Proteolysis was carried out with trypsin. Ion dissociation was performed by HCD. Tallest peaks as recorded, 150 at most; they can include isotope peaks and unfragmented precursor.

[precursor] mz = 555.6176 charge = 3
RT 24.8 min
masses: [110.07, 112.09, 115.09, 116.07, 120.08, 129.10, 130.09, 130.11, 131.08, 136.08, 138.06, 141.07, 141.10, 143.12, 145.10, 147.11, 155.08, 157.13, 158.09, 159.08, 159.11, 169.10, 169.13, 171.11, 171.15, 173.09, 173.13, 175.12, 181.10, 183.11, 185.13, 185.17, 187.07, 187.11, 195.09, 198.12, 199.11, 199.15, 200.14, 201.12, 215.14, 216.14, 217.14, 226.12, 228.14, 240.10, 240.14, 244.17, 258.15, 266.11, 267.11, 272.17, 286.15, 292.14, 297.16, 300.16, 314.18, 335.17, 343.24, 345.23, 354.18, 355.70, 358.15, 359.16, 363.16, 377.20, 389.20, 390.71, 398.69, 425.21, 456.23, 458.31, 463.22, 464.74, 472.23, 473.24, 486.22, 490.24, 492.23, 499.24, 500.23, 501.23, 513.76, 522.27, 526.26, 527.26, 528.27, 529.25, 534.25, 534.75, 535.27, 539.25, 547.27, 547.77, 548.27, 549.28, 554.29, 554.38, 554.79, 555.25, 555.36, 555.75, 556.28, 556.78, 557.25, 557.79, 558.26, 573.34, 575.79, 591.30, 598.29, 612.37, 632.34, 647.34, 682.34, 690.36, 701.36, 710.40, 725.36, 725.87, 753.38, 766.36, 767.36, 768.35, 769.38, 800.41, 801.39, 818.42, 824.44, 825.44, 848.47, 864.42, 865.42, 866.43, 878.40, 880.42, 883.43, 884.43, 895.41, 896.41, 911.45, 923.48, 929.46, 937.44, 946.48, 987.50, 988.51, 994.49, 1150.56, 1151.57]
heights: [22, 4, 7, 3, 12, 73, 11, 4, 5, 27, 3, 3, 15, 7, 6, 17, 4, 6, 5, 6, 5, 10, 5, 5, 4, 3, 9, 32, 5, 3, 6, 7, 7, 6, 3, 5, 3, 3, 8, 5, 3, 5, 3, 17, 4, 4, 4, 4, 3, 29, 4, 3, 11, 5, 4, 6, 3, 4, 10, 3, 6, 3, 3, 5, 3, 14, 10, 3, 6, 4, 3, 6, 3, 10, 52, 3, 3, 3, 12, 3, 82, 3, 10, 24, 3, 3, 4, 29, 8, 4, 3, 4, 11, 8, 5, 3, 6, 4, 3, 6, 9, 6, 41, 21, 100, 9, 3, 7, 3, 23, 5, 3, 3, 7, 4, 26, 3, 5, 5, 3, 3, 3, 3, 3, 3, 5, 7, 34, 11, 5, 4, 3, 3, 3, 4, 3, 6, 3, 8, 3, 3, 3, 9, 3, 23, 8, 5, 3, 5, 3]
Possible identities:
- SKGELYYNHDLGIR (90%)
Modified residues: none
Theoretical neutral mass: 1663.8318 Da
Precursor mass error: -0.5 ppm
Matched intensity: 14%
Precursor neutral mass: 1663.831 Da
Order taken from the database: S1-K2, G3-E4, G12-I13
Annotation: 175.12 (y1); 345.23 (y3); 458.31 (y4); 573.34 (y5); 710.40 (y6); 355.70 (y6++); 824.44 (y7); 987.50 (y8); 1150.56 (y9); 575.79 (y9++); 632.34 (y10++); 725.36 (y12++); 216.14 (b2); 258.15 (b5++); 158.09 (y1-NH3); 198.12 (b2-H2O); 199.11 (b2-NH3); 937.44 (b8-H2O); 110.07 (imm(H)); 112.09 (imm(R-NH3)); 136.08 (imm(Y)); 725.87 (y12++ isotope); 825.44 (y7 isotope); 988.51 (y8 isotope); 1151.57 (y9 isotope)